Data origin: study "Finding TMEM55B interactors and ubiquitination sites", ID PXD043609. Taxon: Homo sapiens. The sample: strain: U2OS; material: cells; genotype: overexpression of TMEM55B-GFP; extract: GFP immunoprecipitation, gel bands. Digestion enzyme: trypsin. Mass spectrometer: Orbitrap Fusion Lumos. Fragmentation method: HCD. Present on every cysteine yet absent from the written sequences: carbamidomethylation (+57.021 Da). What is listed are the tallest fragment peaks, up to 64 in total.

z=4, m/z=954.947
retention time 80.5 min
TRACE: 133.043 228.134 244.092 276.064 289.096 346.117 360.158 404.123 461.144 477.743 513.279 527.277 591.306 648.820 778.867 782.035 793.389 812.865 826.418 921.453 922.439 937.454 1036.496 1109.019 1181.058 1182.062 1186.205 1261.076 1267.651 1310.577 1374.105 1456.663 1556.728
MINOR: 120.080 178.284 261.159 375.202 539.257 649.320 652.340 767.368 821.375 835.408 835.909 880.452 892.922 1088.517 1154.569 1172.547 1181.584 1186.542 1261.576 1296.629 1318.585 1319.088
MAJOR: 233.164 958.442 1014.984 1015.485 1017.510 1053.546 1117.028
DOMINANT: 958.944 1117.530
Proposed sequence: FLNLSHNQVQDCQGFLMDLCELHHLDISYNR
Confidence in the match: almost certain
Modified residues: only the fixed ones; Theoretical neutral mass: 3815.7607 Da; Explained intensity: 91%; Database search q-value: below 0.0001
Peak identities:
- immonium F, 120.080
- immonium C(cam), 133.043
- internal LN, 228.134
- a2, 233.164
- internal QD, 244.092
- b2, 261.159
- internal DC, 276.064
- internal CQ, 289.096
- internal CQG, 346.117
- internal LMD, 360.158
- b3, 375.202
- internal QDC, 404.123
- internal DCQG, 461.144
- b8(2+), 477.743
- b9(2+), 527.277
- y4, 539.257
- b10(2+), 591.306
- b11(2+), 648.820
- b11(2+) 13C, 649.320
- y5, 652.340
- y6, 767.368
- y12(2+), 778.867
- b14-17(2+), 812.865
- b14(2+), 821.375
- b7, 826.418
- y13(2+), 835.408
- y13(2+) 13C, 835.909
- y7, 880.452
- y14(2+), 892.922
- b8-17, 937.454
- y15(2+), 958.442
- y15(2+) 13C, 958.944
- y16(2+), 1014.984
- y16(2+) 13C, 1015.485
- y8, 1017.510
- b9, 1053.546
- y17(2+), 1088.517
- y18(2+), 1117.028
- y18(2+) 13C, 1117.530
- y9, 1154.569
- y19-17(2+), 1172.547
- y19(2+), 1181.058
- y29(3+), 1186.205
- y29(3+) 13C, 1186.542
- y20(2+), 1261.076
- y20(2+) 13C, 1261.576
- y10, 1267.651
- b11, 1296.629
- y21(2+), 1318.585
- y21(2+) 13C, 1319.088
- y22-17(2+), 1374.105
- b12, 1456.663
- y12, 1556.728